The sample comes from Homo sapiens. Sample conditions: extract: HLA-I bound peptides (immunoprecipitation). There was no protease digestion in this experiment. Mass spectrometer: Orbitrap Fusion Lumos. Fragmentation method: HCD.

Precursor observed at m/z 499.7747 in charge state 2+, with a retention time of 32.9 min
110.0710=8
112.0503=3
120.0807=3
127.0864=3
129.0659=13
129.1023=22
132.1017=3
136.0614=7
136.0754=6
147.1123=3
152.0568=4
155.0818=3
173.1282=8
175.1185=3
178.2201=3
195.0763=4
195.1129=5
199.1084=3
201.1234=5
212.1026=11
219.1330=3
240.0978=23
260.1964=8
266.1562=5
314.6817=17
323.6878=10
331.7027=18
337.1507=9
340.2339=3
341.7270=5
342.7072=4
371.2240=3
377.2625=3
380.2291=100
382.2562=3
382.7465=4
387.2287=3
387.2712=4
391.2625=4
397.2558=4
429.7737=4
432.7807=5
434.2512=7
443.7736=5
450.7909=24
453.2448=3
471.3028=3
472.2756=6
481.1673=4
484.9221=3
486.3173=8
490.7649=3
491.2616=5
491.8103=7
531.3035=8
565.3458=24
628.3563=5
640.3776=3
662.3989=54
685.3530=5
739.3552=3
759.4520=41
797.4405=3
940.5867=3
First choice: (pyro)-QQPPPAHKI
Chance of being right: 99%
Close rivals: none
Explained intensity: 57% | Backbone bonds with an ion: 6 of 8 | From protein: Rap guanine nucleotide exchange factor 2 (RAPGEF2, Q9Y4G8) | Position in protein: 1042-1050 | Organism: Homo sapiens | Measured neutral mass: 997.535 Da
Explained peaks:
| m/z | ion |
|---|---|
| 380.2291 | y7²⁺ |
| 662.3989 | y6 |
| 759.4520 | y7 |
| 565.3458 | y5 |
| 240.0978 | b2 |
| 331.7027 | y6²⁺ |
| 212.1026 | a2 |
| 337.1507 | b3 |
| 260.1964 | y2 |
| 110.0710 | H immonium |
| 531.3035 | int PPAHK |
| 434.2512 | int PAHK |
| 628.3563 | int PPPAHK |
| 491.2616 | p-NH3²⁺ |
| 195.1129 | int PP |
| 397.2558 | y3 |
| 490.7649 | p-H2O²⁺ |
| 132.1017 | y1 |
| 739.3552 | b7 |